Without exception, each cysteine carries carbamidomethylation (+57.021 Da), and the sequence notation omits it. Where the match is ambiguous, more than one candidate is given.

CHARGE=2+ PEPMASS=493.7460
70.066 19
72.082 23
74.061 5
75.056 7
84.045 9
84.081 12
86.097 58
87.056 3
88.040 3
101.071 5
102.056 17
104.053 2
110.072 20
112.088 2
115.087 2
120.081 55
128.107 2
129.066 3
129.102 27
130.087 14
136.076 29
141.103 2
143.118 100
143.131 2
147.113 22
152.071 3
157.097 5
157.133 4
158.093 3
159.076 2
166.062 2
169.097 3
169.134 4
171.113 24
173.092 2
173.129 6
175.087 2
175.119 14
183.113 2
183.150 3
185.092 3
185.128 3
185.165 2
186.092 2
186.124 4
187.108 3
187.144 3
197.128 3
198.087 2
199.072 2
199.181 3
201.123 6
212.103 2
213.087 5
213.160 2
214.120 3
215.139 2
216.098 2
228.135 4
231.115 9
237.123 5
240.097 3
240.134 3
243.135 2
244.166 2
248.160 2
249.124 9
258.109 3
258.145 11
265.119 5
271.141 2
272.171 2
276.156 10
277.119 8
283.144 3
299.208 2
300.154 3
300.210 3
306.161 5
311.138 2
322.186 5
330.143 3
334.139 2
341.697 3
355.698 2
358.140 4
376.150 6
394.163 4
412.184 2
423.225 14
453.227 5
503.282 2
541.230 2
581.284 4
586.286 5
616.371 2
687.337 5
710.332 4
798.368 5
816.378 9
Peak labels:
- y1 +K, 147.11
- y2 +E, 276.16
- y3 +F, 423.23
- y4 +Y, 586.29
- y5 +T, 687.34
- y6 +E, 816.38
- b2 +GI, 171.11
- b3 +E, 300.15
- y1-H2O, 129.10
- y1-NH3, 130.09
- y2-H2O, 258.15
- y6-H2O, 798.37
- a2, 143.12
- internal IE-CO, 215.14
- internal TY-CO, 237.12
- internal IE, 243.14
- internal FE-CO, 249.12
- internal TY, 265.12
- internal FE, 277.12
- internal YF-CO, 283.14
- internal YF, 311.14
- internal ETY-H2O, 376.15
- internal ETY, 394.16
- internal TYF, 412.18
- internal ETYF, 541.23
- T immonium, 74.06
- E-H2O immonium, 84.05
- K-NH3 immonium, 84.08
- L/I immonium, 86.10
- E immonium, 102.06
- F immonium, 120.08
- Y immonium, 136.08
Top candidate: GIETYFEK
ID confidence: 0.99
PTMs: none | Share of listed intensity explained: 64% | Bond coverage: 6 of 7 | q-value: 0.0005 | Protein match: Phosphatidylinositol glycan, class T (pigt-1, Q19518) | Location: 519-526 | Residues whose order the peaks leave open: G1-I2

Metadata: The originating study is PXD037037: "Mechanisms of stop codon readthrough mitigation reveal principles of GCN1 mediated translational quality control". Organisms in this study: Caenorhabditis elegans and Homo sapiens. Peptides were produced with trypsin as the protease. Acquisition details: instrument Q Exactive HF, fragmentation HCD.